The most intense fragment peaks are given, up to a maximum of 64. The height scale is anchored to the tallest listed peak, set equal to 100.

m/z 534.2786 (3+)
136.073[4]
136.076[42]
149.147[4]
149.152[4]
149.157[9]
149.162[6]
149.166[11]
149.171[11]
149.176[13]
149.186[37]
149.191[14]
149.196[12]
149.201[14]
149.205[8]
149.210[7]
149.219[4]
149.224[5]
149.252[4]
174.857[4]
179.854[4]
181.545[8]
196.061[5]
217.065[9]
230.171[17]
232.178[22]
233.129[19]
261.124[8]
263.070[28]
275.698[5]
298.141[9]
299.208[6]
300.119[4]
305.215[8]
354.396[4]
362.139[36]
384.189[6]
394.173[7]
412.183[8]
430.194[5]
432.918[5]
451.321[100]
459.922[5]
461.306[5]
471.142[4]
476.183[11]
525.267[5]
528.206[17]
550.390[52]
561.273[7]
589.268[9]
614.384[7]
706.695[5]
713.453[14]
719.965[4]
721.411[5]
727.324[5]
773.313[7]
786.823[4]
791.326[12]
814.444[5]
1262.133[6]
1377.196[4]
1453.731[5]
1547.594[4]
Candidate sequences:
- M[Oxidation]DVGGLSDPYVK[TMTpro] (0.99)
Calculated mass: 1599.8139 Da
Error: +0.0 ppm
Intensity explained: 53%
Bond coverage: 8 of 11
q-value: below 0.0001
Precursor neutral mass: 1599.814 Da
Assigned peaks: 451.321 = y(1) | 550.390 = y(2) | 136.076 = Imm-Y | 362.139 = b(3) | 263.070 = b(2) | 233.129 = int. PY-CO | 713.453 = y(3) | 791.326 = b(8) | 476.183 = b(5) | 589.268 = b(6) | 298.141 = b(3)-CH4SO | 412.183 = b(5)-CH4SO | 261.124 = int. PY | 305.215 = whole tag | 773.313 = b(8)-H2O | 561.273 = a(6) | 525.267 = b(6)-CH4SO | 275.698 = y(2)++ | 727.324 = b(8)-CH4SO | 300.119 = int. SDP

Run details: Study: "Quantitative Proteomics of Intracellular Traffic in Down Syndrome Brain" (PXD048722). Organism(s): Mus musculus. Experimental condition: strain: Ts65Dn x B6C3F1 offspring; material: cerebral cortex synaptic fraction; extract: Triton-insoluble synaptic fraction. Proteins were subjected to digestion with trypsin. For these measurements the instrument was Orbitrap Fusion.